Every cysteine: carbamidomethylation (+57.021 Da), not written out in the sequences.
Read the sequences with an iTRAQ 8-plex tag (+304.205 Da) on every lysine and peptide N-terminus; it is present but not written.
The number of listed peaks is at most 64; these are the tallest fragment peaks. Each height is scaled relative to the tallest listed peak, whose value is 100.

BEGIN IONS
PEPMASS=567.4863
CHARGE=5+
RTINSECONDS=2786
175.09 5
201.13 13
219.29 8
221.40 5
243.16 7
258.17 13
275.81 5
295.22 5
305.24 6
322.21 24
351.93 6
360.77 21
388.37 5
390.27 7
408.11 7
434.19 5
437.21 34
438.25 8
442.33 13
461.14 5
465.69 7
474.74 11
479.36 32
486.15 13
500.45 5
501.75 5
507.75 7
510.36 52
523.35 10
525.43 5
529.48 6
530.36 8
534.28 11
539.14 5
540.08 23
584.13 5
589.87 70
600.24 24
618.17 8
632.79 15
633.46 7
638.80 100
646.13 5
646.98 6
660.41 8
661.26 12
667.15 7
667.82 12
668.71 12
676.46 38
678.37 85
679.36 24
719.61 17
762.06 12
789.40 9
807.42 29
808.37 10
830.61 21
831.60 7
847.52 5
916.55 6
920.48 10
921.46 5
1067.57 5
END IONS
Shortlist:
- HFILDECDKM(ox)LEQLDM(ox)R (99%)
Mods: oxidation on M10 and oxidation on M16
Molecular formula: C107[13C]14H197N31[15N]2O38S3
Precursor error: -4.2 ppm
Intensity explained: 59%
Measured neutral mass: 2832.395 Da
Assigned peaks: 175.09 is y1; 219.29 is y3²⁺; 275.81 is y4²⁺; 295.22 is b2²⁺; 305.24 is y2-NH3; 322.21 is y2; 351.93 is b3²⁺; 437.21 is y3; 438.25 is y3 M+1; 442.33 is b1; 530.36 is b6²⁺; 534.28 is y8²⁺; 589.87 is b9³⁺; 638.80 is b10³⁺; 660.41 is y5-H2O; 661.26 is y5-NH3; 667.82 is b8²⁺; 676.46 is b11³⁺; 678.37 is y5; 679.36 is y5 M+1; 719.61 is b12³⁺; 762.06 is b13³⁺; 789.40 is y6-H2O; 807.42 is y6; 808.37 is y6 M+1; 920.48 is y7; 921.46 is y7 M+1; 1067.57 is y8

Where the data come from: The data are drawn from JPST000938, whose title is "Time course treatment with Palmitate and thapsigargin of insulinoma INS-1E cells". The sample originates from Rattus rattus. Recorded for this sample: material: INS-1E insulinoma cells; strain: INS-1E. For digestion, trypsin was used. Fragmentation was carried out by CID, with LTQ Orbitrap Velos as the instrument. Low-resolution MS/MS; allow 0.5 m/z on fragment masses.